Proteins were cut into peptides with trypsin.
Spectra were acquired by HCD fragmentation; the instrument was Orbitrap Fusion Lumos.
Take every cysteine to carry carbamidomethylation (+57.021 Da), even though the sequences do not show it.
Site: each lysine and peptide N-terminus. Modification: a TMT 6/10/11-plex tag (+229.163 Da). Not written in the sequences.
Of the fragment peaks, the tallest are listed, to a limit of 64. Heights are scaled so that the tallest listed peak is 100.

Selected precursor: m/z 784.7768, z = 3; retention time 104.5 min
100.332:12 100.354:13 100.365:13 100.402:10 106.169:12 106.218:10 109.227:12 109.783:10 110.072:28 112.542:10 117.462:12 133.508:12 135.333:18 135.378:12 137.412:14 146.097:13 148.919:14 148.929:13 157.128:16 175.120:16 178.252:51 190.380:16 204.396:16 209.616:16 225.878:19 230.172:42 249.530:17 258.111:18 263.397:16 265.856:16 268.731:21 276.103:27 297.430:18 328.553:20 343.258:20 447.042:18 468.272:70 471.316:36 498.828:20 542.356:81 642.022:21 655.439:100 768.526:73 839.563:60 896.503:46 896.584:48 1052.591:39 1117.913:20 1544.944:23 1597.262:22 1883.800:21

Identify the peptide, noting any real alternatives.
IQAILAGM(+15.99)QEGVISLDHVGR (99%)

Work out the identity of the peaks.
m/z 175.120: y1
m/z 468.272: y4
m/z 896.503: y8
m/z 1052.591: y10
m/z 343.258: b1
m/z 471.316: b2
m/z 542.356: b3
m/z 655.439: b4
m/z 768.526: b5
m/z 839.563: b6
m/z 896.584: b7
m/z 258.111: internal-QE
m/z 276.103: internal-M(+15.99)Q
m/z 110.072: Imm-H
m/z 230.172: whole tag

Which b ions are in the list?
b1, b2, b3, b4, b5, b6 and b7.

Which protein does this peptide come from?
histidine kinase (Dhaf_4049, B8FT43), residues 118 to 137.

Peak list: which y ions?
y1, y4, y8 and y10.